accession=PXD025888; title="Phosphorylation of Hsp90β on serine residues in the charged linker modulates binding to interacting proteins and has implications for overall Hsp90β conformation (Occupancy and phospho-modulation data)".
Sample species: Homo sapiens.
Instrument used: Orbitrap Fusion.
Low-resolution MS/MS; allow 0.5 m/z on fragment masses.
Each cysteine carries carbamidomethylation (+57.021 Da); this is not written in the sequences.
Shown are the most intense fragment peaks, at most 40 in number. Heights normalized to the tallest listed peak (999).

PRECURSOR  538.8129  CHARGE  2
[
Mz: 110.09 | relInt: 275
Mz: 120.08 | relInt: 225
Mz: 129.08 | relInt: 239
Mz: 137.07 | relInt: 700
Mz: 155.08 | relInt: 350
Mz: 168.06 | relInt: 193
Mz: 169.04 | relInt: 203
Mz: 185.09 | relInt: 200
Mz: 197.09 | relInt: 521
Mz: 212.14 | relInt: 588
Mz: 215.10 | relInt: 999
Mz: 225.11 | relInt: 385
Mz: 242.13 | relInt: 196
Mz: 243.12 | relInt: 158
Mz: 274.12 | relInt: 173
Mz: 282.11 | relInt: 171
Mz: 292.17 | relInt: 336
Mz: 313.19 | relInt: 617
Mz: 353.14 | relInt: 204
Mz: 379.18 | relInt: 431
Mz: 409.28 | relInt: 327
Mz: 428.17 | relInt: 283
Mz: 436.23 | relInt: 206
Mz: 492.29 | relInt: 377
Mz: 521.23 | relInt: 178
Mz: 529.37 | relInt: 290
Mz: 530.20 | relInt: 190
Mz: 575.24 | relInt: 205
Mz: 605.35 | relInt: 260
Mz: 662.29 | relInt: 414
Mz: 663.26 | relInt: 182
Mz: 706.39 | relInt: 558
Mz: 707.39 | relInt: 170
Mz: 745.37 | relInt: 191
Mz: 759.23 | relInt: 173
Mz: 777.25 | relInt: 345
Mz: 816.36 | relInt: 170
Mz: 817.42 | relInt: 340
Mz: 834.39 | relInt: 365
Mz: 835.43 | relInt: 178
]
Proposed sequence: EIQTLLSHK[Label:13C(6)15N(2)]
ID confidence: 0.99
Mods: a heavy SILAC label on K9
Elemental formula: C41[13C]6H81N11[15N]2O15
Mass error: -0.4 ppm
Explained intensity: 47%
Cleavages seen: 7 of 8
Source protein: Nucleolar protein 14 (NOP14, P78316)
Protein positions: 227-235
Annotated peaks: 110.09 (Imm-H); 137.07 (y1-H2O); 155.08 (y1); 215.10 (a2); 225.11 (b2-H2O); 243.12 (b2); 274.12 (y2-H2O); 292.17 (y2); 353.14 (b3-H2O); 379.18 (y3); 492.29 (y4); 605.35 (y5); 706.39 (y6); 707.39 (y6 iso1); 834.39 (y7); 835.43 (y7 iso1)